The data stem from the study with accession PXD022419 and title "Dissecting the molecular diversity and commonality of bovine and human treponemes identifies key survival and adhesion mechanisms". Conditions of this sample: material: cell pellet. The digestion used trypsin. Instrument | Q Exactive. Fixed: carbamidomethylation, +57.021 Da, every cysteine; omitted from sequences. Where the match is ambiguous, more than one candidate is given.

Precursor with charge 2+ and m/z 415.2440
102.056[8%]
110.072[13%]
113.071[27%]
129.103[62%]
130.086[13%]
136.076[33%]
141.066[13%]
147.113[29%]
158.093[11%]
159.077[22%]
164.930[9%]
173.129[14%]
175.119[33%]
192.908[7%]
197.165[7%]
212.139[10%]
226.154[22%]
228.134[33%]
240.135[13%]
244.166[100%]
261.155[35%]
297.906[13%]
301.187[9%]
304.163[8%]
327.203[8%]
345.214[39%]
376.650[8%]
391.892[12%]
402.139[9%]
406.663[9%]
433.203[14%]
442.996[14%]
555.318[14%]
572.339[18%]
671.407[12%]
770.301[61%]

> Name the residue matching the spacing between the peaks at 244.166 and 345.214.
The residue mass of threonine (T) is 101.048, which matches the gap of 101.048.

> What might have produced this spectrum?
GTVQVTPK (near certain)

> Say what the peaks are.
y1-H2O: 129.10
y1-NH3: 130.09
b2-H2O: 141.07
y1: 147.11
b2: 159.08
y2-H2O: 226.15
b3-H2O: 240.14
y2: 244.17
y3-H2O: 327.20
y3: 345.21
y5-NH3: 555.32
y5: 572.34
y6: 671.41

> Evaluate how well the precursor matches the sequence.
The computed m/z is 415.2425; the error is therefore +3.5 ppm.

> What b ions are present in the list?
b2.

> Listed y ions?
y1, y2, y3, y5 and y6.